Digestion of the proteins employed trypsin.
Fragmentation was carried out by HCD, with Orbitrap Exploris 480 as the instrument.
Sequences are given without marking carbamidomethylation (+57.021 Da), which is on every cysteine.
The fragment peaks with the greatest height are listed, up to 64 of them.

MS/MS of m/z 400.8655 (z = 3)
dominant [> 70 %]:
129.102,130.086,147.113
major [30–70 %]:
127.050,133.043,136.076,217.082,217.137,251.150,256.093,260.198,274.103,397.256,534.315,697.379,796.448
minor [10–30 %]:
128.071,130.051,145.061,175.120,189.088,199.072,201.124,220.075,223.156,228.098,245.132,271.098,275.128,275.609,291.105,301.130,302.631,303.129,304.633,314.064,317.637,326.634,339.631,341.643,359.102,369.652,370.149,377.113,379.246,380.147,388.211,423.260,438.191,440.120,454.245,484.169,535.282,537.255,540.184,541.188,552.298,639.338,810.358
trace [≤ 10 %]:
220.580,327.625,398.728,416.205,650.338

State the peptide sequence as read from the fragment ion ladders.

Precursor: m/z 400.8655; charge: 3+; neutral mass: 1199.575 Da.

y-ion series, C-terminus onward, starting at 19.018 (water plus a proton):
y1 147.113: +128.095 = K
y2 260.198: +113.085 = L/I
y3 397.256: +137.058 = H
y4 534.315: +137.059 = H
y5 697.379: +163.064 = Y
y6 796.448: +99.069 = V
End of the y ladder to MH+: 404.13 = an open gap

From these steps alone: (404.13 Da)VYHHLK. L = Leu or Ile.

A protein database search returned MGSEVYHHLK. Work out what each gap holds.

404.13 Da is MGSE, whose residues add up to 404.137.
The peptide's calculated mass is 1199.576 Da.

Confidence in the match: very strong
Matched peaks:
mz,ion
147.11,y1
260.20,y2
397.26,y3
534.32,y4
697.38,y5
796.45,y6
398.73,y6++
129.10,y1-H2O
130.09,y1-NH3
379.25,y3-H2O
454.25,y7-H2O++
256.09,int(GSE-H2O)
274.10,int(GSE)
388.21,int(HHL)
438.19,int(YHH)
537.26,int(VYHH)
136.08,imm Y